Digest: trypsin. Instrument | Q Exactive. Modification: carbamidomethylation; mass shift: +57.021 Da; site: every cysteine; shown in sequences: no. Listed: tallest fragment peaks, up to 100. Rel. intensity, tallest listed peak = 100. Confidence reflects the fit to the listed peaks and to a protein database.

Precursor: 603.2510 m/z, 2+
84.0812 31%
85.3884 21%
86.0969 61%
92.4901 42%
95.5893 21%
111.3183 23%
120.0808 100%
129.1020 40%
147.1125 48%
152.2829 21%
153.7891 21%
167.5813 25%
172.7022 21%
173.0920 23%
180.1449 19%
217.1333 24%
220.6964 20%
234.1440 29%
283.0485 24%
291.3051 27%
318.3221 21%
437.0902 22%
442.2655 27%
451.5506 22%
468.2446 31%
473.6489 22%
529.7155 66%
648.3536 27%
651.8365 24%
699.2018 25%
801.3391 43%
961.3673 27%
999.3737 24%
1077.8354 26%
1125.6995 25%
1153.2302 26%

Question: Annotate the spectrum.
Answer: 147.1125 [y1], 234.1440 [y2], 468.2446 [y4], 801.3391 [y7], 961.3673 [y8], 529.7155 [y9^2], 129.1020 [y1-H2O], 217.1333 [a2], 84.0812 [immonium K-NH3], 120.0808 [immonium F]

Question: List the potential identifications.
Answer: {"FPCMSDAYSK": 0.99}

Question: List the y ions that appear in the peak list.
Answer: y1, y2, y4, y7, y8 and y9.

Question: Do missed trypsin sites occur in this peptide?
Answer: No missed sites.

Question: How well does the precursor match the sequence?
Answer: Theory gives m/z 603.2519; the error is then -1.5 ppm.